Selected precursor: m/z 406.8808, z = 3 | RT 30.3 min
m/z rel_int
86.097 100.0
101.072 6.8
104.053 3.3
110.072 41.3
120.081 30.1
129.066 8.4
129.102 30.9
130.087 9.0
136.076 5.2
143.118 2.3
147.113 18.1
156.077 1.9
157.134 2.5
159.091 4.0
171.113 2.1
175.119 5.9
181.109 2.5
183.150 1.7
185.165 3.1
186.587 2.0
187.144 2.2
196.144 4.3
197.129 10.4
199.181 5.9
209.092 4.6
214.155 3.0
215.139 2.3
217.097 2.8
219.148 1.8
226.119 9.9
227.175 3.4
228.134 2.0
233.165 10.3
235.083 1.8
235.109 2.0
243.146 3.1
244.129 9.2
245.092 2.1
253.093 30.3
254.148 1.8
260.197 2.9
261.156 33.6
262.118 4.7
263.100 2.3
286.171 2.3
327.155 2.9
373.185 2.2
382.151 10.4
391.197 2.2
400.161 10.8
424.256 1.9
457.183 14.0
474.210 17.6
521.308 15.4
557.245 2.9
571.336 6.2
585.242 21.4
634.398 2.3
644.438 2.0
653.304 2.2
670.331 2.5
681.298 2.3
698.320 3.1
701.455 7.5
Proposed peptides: {"HDFGQILFNK": 0.99}
Formula: C57H83N15O15; Theoretical neutral mass: 1217.6193 Da; Precursor mass error: +1.0 ppm; Matched intensity: 73%; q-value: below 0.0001; Protein: FERM domain containing protein 3 (EmuJ_000890800, A0A068YG04); Species: Echinococcus multilocularis; Residues whose order the peaks leave open: H1-D2, L7-F8
Assigned peaks: 147.11 [y1], 261.16 [y2], 521.31 [y4], 634.40 [y5], 253.09 [b2], 400.16 [b3], 457.18 [b4], 585.24 [b5], 698.32 [b6], 129.10 [y1-H2O], 130.09 [y1-NH3], 243.15 [y2-H2O], 244.13 [y2-NH3], 391.20 [y3-NH3], 235.08 [b2-H2O], 382.15 [b3-H2O], 681.30 [b6-NH3], 557.25 [a5], 670.33 [a6], 199.18 [int(IL-CO)], 227.18 [int(IL)], 262.12 [int(FN)], 86.10 [imm L/I], 101.07 [imm Q], 110.07 [imm H], 120.08 [imm F]

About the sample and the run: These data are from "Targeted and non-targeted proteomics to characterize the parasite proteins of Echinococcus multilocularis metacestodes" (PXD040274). The sample material stems from Echinococcus multilocularis. Sample details: material: metacestode vesicle tissue; method: nanoLC C18, Q Exactive, data-dependent label-free. Proteins were digested with trypsin. MS/MS fragmentation: HCD.